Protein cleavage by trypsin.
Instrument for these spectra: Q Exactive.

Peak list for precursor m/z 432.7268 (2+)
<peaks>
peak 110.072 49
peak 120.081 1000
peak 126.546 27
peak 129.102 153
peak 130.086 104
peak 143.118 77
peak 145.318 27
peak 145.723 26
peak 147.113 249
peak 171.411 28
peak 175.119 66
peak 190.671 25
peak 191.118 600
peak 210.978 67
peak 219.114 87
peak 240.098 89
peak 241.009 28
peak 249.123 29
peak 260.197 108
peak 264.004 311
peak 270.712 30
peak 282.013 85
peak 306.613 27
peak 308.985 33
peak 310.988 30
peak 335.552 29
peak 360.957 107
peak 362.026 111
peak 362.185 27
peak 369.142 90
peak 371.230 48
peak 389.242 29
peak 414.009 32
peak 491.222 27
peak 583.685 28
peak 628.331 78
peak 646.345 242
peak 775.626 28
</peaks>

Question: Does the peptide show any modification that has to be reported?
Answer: No modification to report.

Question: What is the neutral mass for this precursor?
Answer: 863.439 Da. Working: subtract the proton mass 1.00728 from the m/z, then multiply by 2.

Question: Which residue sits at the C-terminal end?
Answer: Residue: lysine (K).

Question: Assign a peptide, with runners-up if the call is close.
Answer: AFEQELK - 0.90

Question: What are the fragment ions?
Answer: 120.081 (imm. F), 129.102 (y1-H2O+), 130.086 (y1-NH3+), 147.113 (y1+), 191.118 (a2+), 219.114 (b2+), 260.197 (y2+), 371.230 (y3-H2O+), 389.242 (y3+), 628.331 (y5-H2O+), 646.345 (y5+)

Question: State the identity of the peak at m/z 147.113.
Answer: At m/z 147.113 the ion is y1+, which denotes the last residue (K), charge 1+.